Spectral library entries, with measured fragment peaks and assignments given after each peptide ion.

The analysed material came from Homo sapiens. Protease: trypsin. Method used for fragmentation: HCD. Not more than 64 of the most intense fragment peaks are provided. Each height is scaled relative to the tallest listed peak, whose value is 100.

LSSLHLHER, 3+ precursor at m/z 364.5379
103.076:4
110.072:32 immonium H
112.087:5 immonium R-NH3
120.081:8
125.107:3
129.066:3
129.102:5
130.086:4
136.076:18
143.118:7
147.076:4 internal SS-CO
147.113:3
155.118:5
169.133:4
173.128:35 a(2)+
175.071:4 internal SS
175.119:30 y(1)+
201.123:7 b(2)+
207.113:8
211.188:14
223.155:4 internal LH-CO
235.107:3
249.160:3
251.150:8 internal LH
265.158:21
270.144:4 b(3)-H2O+
271.263:7
304.161:8 y(2)+
320.133:9
320.625:3
326.133:6
333.188:7
335.138:31
335.630:9
338.182:6 internal SLH
341.144:10
346.185:48 y(5)++
347.144:4
350.149:20
356.149:24
356.642:5
397.220:6
402.727:17 y(6)++
413.213:3
425.213:10 internal SSLH
432.256:5
441.220:30 y(3)+
446.243:28 y(7)++
471.748:8
480.754:12 y(8)-H2O++
487.298:3
489.759:100 y(8)++
494.750:4
496.749:6
515.329:4
529.309:19
538.298:4 b(5)+
554.305:50 y(4)+
599.272:9
642.320:6
643.324:9
691.363:32 y(5)+
756.407:6
804.445:4 y(6)+
Match confidence: 0.99